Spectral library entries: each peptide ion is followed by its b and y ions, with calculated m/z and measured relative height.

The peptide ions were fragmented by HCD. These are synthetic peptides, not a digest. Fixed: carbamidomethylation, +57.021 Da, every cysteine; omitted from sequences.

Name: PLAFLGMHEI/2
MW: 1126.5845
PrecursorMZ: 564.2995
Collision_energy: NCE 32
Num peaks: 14
132.102 23 y1
211.144 68 b2
282.181 50 b3
398.203 64 y3
429.250 22 b4
434.231 15 b8 2+
498.752 12 b9 2+
586.265 44 y5
599.355 8 b6
699.349 36 y6
846.418 38 y7
867.455 9 b8
917.455 100 y8
1030.539 39 y9

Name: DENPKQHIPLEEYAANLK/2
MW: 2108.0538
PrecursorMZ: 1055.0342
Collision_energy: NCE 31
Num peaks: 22
147.113 3 y1
245.077 6 b2
260.197 6 y2
359.120 11 b3
374.240 14 y3
445.277 17 y4
516.314 9 y5
679.377 9 y6
712.326 23 b6
808.420 11 y7
832.899 11 b14 2+
849.385 26 b7
868.418 6 b15 2+
875.978 34 y15 2+
925.439 17 b16 2+
932.999 17 y16 2+
962.469 66 b8
981.981 11 b17 2+
997.521 17 y17 2+
1147.599 100 y10
1260.683 17 y11
1397.742 26 y12

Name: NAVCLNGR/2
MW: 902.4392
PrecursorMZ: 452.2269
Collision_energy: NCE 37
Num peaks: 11
175.119 16 y1
186.087 38 b2
232.140 7 y2
285.156 19 b3
310.153 2 y5 2+
346.183 20 y3
445.186 2 b4
459.267 34 y4
619.298 100 y5
718.366 50 y6
789.404 5 y7

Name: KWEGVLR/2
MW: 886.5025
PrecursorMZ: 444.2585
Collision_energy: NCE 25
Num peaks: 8
175.119 5 y1
288.203 1 y2
315.182 4 b2
380.211 2 y6 2+
573.336 58 y5
600.314 1 b5
713.398 2 b6
759.415 100 y6

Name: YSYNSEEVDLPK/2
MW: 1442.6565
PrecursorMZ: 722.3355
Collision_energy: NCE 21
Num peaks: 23
147.113 5 y1
244.166 100 y2
251.103 60 b2
357.250 27 y3
414.166 11 b3
472.277 31 y4
515.756 3 y9 2+
528.209 26 b4
571.345 19 y5
597.288 95 y10 2+
615.241 11 b5
640.804 16 y11 2+
700.388 31 y6
744.284 5 b6
829.430 39 y7
873.326 5 b7
916.462 71 y8
972.395 7 b8
1030.505 72 y9
1087.422 18 b9
1193.568 66 y10
1200.505 29 b10
1280.600 28 y11

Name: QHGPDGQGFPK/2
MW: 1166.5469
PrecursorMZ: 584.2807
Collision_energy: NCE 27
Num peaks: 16
147.113 6 y1
244.166 68 y2
266.125 23 b2
323.146 6 b3
391.234 4 y3
423.211 2 y8 2+
448.255 7 y4
451.722 3 y9 2+
520.251 26 y10 2+
633.336 26 y6
748.362 3 y7
777.327 2 b8
845.415 23 y8
902.437 100 y9
924.396 10 b9
1021.449 2 b10

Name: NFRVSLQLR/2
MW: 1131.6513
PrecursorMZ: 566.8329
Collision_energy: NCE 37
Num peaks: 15
175.119 95 y1
262.119 23 b2
288.203 14 y2
416.262 14 y3
418.220 23 b3
436.277 14 y7 2+
509.811 9 y8 2+
517.288 5 b4
529.346 18 y4
604.320 18 b5
616.378 91 y5
715.446 100 y6
717.404 41 b6
845.463 59 b7
958.547 18 b8

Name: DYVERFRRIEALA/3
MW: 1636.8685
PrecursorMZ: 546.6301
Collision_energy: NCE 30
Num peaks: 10
203.139 43 y2
279.098 71 b2
483.743 14 b7 2+
488.290 29 y8 2+
561.794 29 b8 2+
566.341 100 y9 2+
630.862 14 y10 2+
680.396 57 y11 2+
718.376 29 b11 2+
774.918 14 b12 2+

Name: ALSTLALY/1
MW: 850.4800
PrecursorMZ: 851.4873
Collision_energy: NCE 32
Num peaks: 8
182.081 7 y1
185.128 80 b2
272.160 22 b3
295.165 25 y2
373.208 100 b4
486.292 59 b5
557.329 69 b6
670.413 7 b7

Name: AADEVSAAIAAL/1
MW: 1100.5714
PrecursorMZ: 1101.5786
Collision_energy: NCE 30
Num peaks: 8
258.108 19 b3
387.151 32 b4
486.219 25 b5
573.251 35 b6
644.289 45 b7
715.326 100 b8
828.410 26 b9
899.447 16 b10

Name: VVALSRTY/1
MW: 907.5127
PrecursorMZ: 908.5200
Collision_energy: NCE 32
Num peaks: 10
199.144 29 b2
270.181 100 b3
283.129 17 y2
383.265 27 b4
439.230 15 y3
470.297 15 b5
526.262 15 y4
626.398 59 b6
639.346 13 y5
727.446 24 b7